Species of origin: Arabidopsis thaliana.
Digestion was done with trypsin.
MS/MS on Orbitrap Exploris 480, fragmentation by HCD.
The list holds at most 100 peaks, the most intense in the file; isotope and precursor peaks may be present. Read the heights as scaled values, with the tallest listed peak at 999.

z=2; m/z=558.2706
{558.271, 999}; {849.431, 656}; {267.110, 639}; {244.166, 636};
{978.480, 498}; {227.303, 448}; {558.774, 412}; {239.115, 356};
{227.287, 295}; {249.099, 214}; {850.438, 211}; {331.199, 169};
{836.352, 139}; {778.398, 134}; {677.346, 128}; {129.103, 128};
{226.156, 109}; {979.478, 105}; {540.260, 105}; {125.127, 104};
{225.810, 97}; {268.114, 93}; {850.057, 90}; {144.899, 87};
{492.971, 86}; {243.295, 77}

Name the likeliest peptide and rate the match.
HEATSATSSPK, 99%

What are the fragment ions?
558.271 (parent++), 849.431 (y9), 267.110 (b2), 244.166 (y2), 978.480 (y10), 558.774 (parent++ 13C), 239.115 (a2), 249.099 (b2-H2O), 850.438 (y9 13C), 331.199 (y3), 778.398 (y8), 677.346 (y7), 129.103 (y1-H2O), 226.156 (y2-H2O), 979.478 (y10 13C), 268.114 (b2 13C)

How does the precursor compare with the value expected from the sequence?
Calculated m/z: 558.2700; error: +1.1 ppm.

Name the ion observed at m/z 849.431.
The peak at m/z 849.431 is the ion y9, which here means the last 9 residues (ATSATSSPK), charge 1+.

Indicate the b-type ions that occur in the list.
b2.